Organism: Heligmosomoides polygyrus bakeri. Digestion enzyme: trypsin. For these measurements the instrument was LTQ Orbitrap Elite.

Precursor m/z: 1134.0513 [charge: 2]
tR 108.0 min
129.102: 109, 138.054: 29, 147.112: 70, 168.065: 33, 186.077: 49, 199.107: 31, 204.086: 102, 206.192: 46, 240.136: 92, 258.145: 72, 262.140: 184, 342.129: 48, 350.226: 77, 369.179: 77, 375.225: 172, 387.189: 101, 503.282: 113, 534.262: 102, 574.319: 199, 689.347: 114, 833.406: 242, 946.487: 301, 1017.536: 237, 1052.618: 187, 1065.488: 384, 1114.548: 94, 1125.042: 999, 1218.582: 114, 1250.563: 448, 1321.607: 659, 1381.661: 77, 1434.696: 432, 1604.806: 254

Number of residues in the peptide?
21 residues in total.

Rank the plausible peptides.
Q(+0.98)KEFEGLLANAGSMTDAQIDK (0.98)

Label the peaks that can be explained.
129.10: y1-H2O, 147.11: y1, 240.14: b2-H2O, 258.15: b2, 262.14: y2, 369.18: b3-H2O, 375.23: y3, 387.19: b3, 503.28: y4, 534.26: b4, 574.32: y5, 689.35: y6, 833.41: b7, 946.49: b8, 1017.54: b9, 1065.49: y10, 1114.55: b10-NH3, 1125.04: precursor-H2O++, 1250.56: y12, 1321.61: y13, 1434.70: y14, 1604.81: y16

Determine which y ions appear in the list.
y1, y2, y3, y4, y5, y6, y10, y12, y13, y14 and y16.